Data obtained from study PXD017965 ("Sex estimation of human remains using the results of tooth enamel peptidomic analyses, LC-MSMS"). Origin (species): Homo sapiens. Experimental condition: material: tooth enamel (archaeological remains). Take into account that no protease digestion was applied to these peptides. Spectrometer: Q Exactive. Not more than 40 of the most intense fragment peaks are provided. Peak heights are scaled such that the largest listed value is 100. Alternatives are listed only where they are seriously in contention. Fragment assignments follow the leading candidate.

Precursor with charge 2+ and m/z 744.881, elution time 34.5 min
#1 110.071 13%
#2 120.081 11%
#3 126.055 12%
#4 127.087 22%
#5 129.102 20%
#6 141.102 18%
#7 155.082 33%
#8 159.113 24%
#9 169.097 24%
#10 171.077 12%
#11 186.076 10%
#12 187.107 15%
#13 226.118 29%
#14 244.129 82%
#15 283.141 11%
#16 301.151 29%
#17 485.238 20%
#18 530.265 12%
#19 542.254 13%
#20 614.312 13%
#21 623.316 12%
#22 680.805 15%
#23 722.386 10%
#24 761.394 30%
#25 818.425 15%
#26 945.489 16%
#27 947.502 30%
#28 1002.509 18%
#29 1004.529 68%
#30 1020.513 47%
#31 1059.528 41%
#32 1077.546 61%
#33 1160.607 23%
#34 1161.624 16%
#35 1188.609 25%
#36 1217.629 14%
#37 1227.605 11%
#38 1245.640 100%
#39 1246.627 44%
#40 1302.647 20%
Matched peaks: b15 1245.640 | b3 244.129 | b12 1004.529 | y13 1077.546 | y12 1020.513 | y13-H2O 1059.528 | internal GP 155.082 | b9-H2O 761.394 | b11 947.502 | y4 301.151 | b3-H2O 226.118 | b14 1188.609 | a2 159.113 | b2-H2O 169.097 | a14 1160.607 | internal GP-CO 127.087 | y6 485.238 | y16 1302.647 | y12-H2O 1002.509 | b2 187.107 | a15 1217.629 | b15-H2O 2+ 614.312 | y7 542.254 | b15 2+ 623.316 | y13-H2O 2+ 530.265 | y4-H2O 283.141 | b15-H2O 1227.605 | b8 722.386
ID: SVGPAGPRGPAGPSGPAG
Assignment confidence: firm, 99%
Formula: C63H101N21O21
Share of listed intensity explained: 81%
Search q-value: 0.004
Order not fixed by the main ion series: S1-V2, P4-A5, P7-R8, G9-A11, P13-S14, P16-G18